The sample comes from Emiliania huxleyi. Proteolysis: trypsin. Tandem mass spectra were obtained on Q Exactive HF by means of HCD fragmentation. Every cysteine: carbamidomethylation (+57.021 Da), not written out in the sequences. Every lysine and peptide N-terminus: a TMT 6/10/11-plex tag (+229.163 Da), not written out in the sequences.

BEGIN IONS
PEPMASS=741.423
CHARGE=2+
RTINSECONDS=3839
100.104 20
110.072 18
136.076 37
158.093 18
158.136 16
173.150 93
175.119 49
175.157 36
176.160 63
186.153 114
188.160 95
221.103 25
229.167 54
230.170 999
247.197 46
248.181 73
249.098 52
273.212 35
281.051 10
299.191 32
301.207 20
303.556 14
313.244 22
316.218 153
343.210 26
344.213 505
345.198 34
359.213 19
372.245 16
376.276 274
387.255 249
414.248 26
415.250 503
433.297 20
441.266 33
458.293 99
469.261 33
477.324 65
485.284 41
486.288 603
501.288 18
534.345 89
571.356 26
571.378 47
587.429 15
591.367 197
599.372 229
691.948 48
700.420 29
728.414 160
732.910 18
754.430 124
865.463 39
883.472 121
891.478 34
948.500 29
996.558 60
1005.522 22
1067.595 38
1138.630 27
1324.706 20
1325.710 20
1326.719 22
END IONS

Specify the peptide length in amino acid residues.
10 residues.

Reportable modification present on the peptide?
None to report.

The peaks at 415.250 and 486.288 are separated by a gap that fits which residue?
A gap of 71.038 fits alanine (A), residue mass 71.037.

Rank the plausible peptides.
NAAIEYGGTK (0.99)

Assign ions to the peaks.
136.08 imm Y
230.17 tag ion
316.22 a1+
344.21 b1+
376.28 y1+
387.26 a2+
415.25 b2+
458.29 a3+
469.26 b3-NH3+
477.32 y2+
486.29 b3+
534.35 y3+
571.38 a4+
591.37 y4+
599.37 b4+
700.42 a5+
728.41 b5+
732.91 precursor-NH3++
754.43 y5+
865.46 y6-H2O+
883.47 y6+
891.48 b6+
948.50 b7+
996.56 y7+
1005.52 b8+
1067.60 y8+
1138.63 y9+

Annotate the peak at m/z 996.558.
The peak at m/z 996.558 is y7+: the last 7 residues (IEYGGTK), charge 1+.

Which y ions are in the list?
y1, y2, y3, y4, y5, y6, y7, y8 and y9.

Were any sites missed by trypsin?
The peptide contains none.

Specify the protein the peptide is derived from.
Putative mitochondrial elongation factor (EMIHUDRAFT_453823, R1CQF0), residues 56 to 65.